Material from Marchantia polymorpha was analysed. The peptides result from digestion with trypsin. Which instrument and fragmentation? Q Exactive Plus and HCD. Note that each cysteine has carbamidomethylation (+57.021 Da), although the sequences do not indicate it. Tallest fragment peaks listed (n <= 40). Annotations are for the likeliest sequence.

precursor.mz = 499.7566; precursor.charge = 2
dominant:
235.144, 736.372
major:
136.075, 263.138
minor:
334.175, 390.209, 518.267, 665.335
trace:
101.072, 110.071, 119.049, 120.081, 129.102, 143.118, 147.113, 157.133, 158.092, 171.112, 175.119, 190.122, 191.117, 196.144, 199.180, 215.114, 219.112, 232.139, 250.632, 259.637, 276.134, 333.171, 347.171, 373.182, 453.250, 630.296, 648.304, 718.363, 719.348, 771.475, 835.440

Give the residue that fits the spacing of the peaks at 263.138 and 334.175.
For a gap of 71.037, the match is alanine (A), with residue mass 71.037.

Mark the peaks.
175.119 -> y1 +R | 232.139 -> y2 +G | 390.209 -> y4 +GT | 518.267 -> y5 +Q | 259.637 -> y5(2+) | 665.335 -> y6 +F | 333.171 -> y6(2+) | 736.372 -> y7 +A | 835.440 -> y8 +V | 263.138 -> b2 +YV | 334.175 -> b3 +A | 158.092 -> y1-NH3 | 215.114 -> y2-NH3 | 373.182 -> y4-NH3 | 250.632 -> y5-H2O(2+) | 718.363 -> y7-H2O | 719.348 -> y7-NH3 | 235.144 -> a2 | 143.118 -> internal VA-CO | 171.112 -> internal VA | 191.117 -> internal AF-CO | 219.112 -> internal AF | 276.134 -> internal FQ | 347.171 -> internal AFQ | 101.072 -> imm. Q | 120.081 -> imm. F | 136.075 -> imm. Y

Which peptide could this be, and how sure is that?
YVAFQGTGR, 99%

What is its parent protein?
UBX domain-containing protein (AXG93_3228s1040, A0A176WHI3), residues 366 to 374; the same sequence is also encoded elsewhere (other genes: 1).